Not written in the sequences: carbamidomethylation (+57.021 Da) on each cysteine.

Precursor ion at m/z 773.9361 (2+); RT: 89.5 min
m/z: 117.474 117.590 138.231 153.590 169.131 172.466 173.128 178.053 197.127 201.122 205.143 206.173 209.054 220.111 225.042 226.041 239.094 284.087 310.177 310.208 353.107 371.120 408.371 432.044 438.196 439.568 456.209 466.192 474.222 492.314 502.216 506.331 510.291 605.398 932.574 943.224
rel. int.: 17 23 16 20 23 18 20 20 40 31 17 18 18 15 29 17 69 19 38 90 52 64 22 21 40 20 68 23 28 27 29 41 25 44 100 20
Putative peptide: EGDSIIPVIITVYK
Estimated confidence: good
Monoisotopic mass: 1545.8654 Da
Precursor error: -5.0 ppm
Intensity explained: 26%
Backbone bonds with an ion: 4 of 13
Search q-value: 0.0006
Protein: Large ribosomal subunit protein uL11 (rplK, A0A0K2G9T3)
Protein positions: 49-62
Measured neutral mass: 1545.858 Da
Ion assignments: b3-H2O = 284.087; y2 = 310.177; b4-H2O = 371.120; a5 = 474.222; b5 = 502.216; y4 = 510.291; y8 = 932.574

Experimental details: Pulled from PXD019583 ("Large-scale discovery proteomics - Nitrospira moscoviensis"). The sample was obtained from Nitrospira moscoviensis. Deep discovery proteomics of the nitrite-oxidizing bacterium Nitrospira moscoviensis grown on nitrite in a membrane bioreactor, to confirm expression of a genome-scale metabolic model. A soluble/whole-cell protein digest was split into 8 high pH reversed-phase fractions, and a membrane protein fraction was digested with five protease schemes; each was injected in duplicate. Conditions of this sample: run type: fraction series; strain: M-1; genome: NZ_CP011801.1; material: cells; medium: NOB mineral salts medium with nitrite; setting: membrane bioreactor, steady state; extract: soluble protein fraction, high pH reversed-phase fractionated; fraction: high pH fraction 5. The peptides result from digestion with trypsin. For these measurements the instrument was Q Exactive.